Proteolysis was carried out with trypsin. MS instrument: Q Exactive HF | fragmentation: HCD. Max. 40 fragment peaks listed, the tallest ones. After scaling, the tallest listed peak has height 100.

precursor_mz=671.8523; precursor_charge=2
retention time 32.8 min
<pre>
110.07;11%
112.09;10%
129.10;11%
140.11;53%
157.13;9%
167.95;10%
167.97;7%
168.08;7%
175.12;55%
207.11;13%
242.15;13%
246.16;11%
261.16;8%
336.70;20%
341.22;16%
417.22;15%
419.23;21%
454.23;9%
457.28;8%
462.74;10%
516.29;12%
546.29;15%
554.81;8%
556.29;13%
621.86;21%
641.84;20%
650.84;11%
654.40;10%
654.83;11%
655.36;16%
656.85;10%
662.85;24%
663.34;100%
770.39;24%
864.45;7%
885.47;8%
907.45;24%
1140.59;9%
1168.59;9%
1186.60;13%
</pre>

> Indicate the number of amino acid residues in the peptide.
11 residues long.

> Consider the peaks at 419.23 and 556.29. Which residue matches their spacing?
The gap amounts to 137.06; the matching residue is histidine (H) at residue mass 137.06.

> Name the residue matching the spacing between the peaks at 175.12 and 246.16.
They sit 71.04 apart, and that matches alanine (A) (residue mass 71.04).

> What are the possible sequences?
SFK(+56.03)HDVRGNAR [strong]

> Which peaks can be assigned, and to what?
663.34 is precursor-17^2, 175.12 is y1, 907.45 is y8-17, 662.85 is precursor-18^2, 770.39 is b6, 419.23 is b3, 336.70 is y6^2, 655.36 is y6-17, 546.29 is y9-17^2, 417.22 is y4, 556.29 is b4, 207.11 is a2, 246.16 is y2, 110.07 is imm. H, 462.74 is y8^2, 112.09 is imm. R-17, 1140.59 is a10, 1168.59 is b10, 454.23 is y8-17^2, 554.81 is y9^2

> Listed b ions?
b3, b4, b6 and b10.

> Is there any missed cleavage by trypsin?
1, C-terminal to R7.

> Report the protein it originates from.
Heat shock 70 kDa protein 14 (HSPA14, Q0VDF9), residues 246 to 256.